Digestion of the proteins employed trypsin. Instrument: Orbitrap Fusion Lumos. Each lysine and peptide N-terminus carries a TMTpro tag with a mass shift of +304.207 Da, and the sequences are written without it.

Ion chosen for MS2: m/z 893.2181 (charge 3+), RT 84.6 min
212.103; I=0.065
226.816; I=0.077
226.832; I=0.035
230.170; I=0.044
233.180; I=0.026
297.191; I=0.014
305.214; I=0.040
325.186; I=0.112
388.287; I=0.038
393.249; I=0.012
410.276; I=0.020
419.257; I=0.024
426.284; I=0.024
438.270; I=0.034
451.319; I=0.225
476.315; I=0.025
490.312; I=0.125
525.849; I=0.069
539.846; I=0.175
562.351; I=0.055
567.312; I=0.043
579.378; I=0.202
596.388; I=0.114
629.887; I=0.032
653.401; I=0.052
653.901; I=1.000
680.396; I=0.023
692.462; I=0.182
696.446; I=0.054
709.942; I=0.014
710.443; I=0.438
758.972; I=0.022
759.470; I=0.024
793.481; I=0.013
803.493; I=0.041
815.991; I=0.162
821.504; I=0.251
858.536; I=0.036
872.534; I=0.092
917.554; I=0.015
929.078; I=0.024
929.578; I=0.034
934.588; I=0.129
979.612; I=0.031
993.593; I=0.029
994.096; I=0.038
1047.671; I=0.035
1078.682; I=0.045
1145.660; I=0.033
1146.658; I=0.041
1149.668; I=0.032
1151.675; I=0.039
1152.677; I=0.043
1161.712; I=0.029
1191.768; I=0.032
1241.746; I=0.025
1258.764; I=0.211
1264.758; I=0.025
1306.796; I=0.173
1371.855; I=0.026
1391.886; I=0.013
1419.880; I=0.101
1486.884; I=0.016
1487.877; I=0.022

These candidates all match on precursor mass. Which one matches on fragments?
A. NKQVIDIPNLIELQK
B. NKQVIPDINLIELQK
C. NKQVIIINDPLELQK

(A)
Matched b and y ions: 28 for A, 21 for B and 18 for C.

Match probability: 0.99
Identified fragments: [(451.319, "y1"), (579.378, "y2"), (692.462, "y3"), (821.504, "y4"), (934.588, "y5"), (1047.671, "y6"), (1161.712, "y7"), (1258.764, "y8"), (629.887, "y8²⁺"), (1371.855, "y9"), (1486.884, "y10"), (419.257, "b1"), (426.284, "b2²⁺"), (979.612, "b3"), (490.312, "b3²⁺"), (1078.682, "b4"), (539.846, "b4²⁺"), (1191.768, "b5"), (596.388, "b5²⁺"), (1306.796, "b6"), (653.901, "b6²⁺"), (1419.880, "b7"), (710.443, "b7²⁺"), (758.972, "b8²⁺"), (815.991, "b9²⁺"), (872.534, "b10²⁺"), (929.078, "b11²⁺"), (993.593, "b12²⁺"), (562.351, "y2-NH3"), (803.493, "y4-H2O"), (917.554, "y5-NH3"), (1241.746, "y8-NH3"), (1391.886, "a7"), (212.103, "PN internal"), (325.186, "IPN internal"), (438.270, "IPNL internal"), (567.312, "PNLIE internal"), (680.396, "PNLIEL internal"), (305.214, "tag ion"), (759.470, "b8²⁺ iso1"), (929.578, "b11²⁺ iso1"), (994.096, "b12²⁺ iso1"), (1487.877, "y10 iso1")]